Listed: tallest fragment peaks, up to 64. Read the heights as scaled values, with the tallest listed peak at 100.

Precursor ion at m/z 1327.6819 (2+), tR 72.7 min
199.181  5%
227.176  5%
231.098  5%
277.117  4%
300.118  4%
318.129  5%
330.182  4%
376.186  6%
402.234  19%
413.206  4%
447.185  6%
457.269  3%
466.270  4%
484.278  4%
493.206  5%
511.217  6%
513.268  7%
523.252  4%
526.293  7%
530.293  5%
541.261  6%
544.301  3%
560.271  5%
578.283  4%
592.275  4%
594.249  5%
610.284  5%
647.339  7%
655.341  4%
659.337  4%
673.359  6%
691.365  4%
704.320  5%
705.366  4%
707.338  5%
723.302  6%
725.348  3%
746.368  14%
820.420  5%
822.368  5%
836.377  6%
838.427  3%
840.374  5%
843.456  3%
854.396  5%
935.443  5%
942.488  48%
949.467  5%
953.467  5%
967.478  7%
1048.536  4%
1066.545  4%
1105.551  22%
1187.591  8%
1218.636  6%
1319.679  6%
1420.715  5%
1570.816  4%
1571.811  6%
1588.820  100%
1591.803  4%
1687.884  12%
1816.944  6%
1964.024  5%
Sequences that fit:
  IITESFFEVPATTIYPVSEQPSAK (confidence 99%)
Formula: C123H188N26O39; Error: -1.3 ppm; Share of listed intensity explained: 76%; Bonds covered: 16 of 23; Protein match: Versican core protein (VCAN, P13611); Position in protein: 1676-1699; Species: Homo sapiens; Order taken from the database: T3-E4, P10-A11, P16-V17, P21-K24
Assignments:
199.181  5% <a2>
227.176  5% <b2>
231.098  5% <internal-TE>
277.117  4% <internal-FE>
300.118  4% <internal-TES-H2O>
318.129  5% <internal-TES>
330.182  4% <?>
376.186  6% <internal-FEV>
402.234  19% <y4>
413.206  4% <internal-PVSE>
447.185  6% <?>
457.269  3% <b4>
466.270  4% <?>
484.278  4% <internal-PATTI>
493.206  5% <?>
511.217  6% <internal-ESFF>
513.268  7% <y5-NH3>
523.252  4% <internal-FFEV>
526.293  7% <b5-H2O>
530.293  5% <y5>
541.261  6% <internal-PVSEQ>
544.301  3% <b5>
560.271  5% <?>
578.283  4% <?>
592.275  4% <?>
594.249  5% <?>
610.284  5% <?>
647.339  7% <internal-PATTIY>
655.341  4% <?>
659.337  4% <y6>
673.359  6% <b6-H2O>
691.365  4% <b6>
704.320  5% <?>
705.366  4% <?>
707.338  5% <?>
723.302  6% <?>
725.348  3% <?>
746.368  14% <y7>
820.420  5% <b7-H2O>
822.368  5% <?>
836.377  6% <?>
838.427  3% <b7>
840.374  5% <?>
843.456  3% <?>
854.396  5% <?>
935.443  5% <?>
942.488  48% <y9>
949.467  5% <b8-H2O>
953.467  5% <?>
967.478  7% <b8>
1048.536  4% <b9-H2O>
1066.545  4% <b9>
1105.551  22% <y10>
1187.591  8% <?>
1218.636  6% <y11>
1319.679  6% <y12>
1420.715  5% <y13>
1570.816  4% <y15-H2O>
1571.811  6% <y15-NH3>
1588.820  100% <y15>
1591.803  4% <?>
1687.884  12% <y16>
1816.944  6% <y17>
1964.024  5% <?>

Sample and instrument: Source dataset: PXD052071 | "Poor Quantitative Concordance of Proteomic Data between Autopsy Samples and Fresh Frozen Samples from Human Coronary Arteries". This one is from Homo sapiens. The enzyme used for digestion was trypsin. Precursors were fragmented using HCD; instrument: Q Exactive HF.